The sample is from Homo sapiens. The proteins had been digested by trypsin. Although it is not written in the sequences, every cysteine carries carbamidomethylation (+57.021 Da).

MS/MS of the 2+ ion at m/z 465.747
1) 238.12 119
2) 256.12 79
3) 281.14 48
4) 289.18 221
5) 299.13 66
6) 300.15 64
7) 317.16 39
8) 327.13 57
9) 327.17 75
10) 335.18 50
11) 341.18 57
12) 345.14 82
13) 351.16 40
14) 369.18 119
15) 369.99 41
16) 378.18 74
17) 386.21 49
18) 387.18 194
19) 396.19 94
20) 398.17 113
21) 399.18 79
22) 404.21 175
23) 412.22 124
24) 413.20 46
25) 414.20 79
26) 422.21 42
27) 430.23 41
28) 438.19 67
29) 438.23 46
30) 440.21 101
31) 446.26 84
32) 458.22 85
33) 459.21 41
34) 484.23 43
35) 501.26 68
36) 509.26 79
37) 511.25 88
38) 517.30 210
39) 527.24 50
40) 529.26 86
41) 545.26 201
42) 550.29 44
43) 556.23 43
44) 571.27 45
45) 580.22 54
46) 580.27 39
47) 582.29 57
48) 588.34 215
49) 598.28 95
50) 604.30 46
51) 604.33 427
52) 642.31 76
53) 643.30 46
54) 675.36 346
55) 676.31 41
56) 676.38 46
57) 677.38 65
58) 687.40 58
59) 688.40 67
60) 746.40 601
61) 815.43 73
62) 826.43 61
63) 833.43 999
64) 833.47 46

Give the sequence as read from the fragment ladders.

The neutral mass calculated from the precursor m/z 465.747 and charge 2+ is 929.479 Da.

y ions: C-terminus first, starting mass water plus a proton (19.018):
y? 404.21: +385.19 = a gap, left open
y? 517.30: +113.09 = L/I
y? 604.33: +87.03 = S
y? 675.36: +71.03 = A
y? 746.40: +71.04 = A
y? 833.43: +87.03 = S
Whole peptide (MH+) minus the last y ion: 97.06 = P

b series, read from the N-terminus, beginning at a proton (1.007):
b? 327.17: +326.16 = a gap, left open
b? 414.20: +87.03 = S
b? 642.31: +228.11 = a gap that fits D + L/I, or E + V, or M + P (order open)
Going from the last b ion to the whole peptide (MH+ minus water): 270.17 = a gap, left open

From b 642.31, y 404.21 and the neutral mass: 115.03 = D

What the steps support is PSAASLD[270.17]; they leave the rest open. Each L may be isoleucine.

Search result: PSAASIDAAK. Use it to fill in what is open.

AAK weighs 270.169, for the gap of 270.17.
The whole peptide comes to 929.482 Da, against 929.479 measured.

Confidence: 0.99
Ion assignments:
* 238.12 = b3-H2O+
* 300.15 = internal-IDA
* 327.17 = b4+
* 386.21 = y4-H2O+
* 387.18 = y4-NH3+
* 396.19 = b5-H2O+
* 404.21 = y4+
* 414.20 = b5+
* 517.30 = y5+
* 604.33 = y6+
* 642.31 = b7+
* 675.36 = y7+
* 746.40 = y8+
* 815.43 = y9-H2O+
* 833.43 = y9+